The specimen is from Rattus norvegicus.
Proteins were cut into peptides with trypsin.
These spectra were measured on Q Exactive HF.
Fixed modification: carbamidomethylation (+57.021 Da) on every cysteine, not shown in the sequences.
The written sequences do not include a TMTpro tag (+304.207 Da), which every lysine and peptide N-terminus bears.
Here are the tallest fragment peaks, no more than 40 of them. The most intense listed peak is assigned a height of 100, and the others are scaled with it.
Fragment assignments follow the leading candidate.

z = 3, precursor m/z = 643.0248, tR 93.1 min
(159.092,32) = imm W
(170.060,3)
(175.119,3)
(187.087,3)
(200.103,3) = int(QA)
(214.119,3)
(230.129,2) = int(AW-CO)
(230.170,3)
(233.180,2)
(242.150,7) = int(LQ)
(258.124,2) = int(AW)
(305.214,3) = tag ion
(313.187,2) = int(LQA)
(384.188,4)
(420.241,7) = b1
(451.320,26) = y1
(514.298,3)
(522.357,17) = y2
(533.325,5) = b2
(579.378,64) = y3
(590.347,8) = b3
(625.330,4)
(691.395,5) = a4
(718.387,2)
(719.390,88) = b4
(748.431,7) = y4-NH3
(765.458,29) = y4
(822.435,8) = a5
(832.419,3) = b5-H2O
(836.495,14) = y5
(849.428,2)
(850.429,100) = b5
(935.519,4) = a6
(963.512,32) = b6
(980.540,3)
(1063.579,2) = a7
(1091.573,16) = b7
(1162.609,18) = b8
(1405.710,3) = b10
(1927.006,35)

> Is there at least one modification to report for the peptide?
No, none to report.

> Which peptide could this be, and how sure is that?
  DLGEMLQAWGAK, very high, 99%

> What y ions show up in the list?
y1, y2, y3, y4 and y5.

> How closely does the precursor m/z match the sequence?
The mass error is -0.2 ppm, as the calculated m/z is 643.0249.

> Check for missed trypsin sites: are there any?
Count: 0.

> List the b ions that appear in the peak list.
b1, b2, b3, b4, b5, b6, b7, b8 and b10.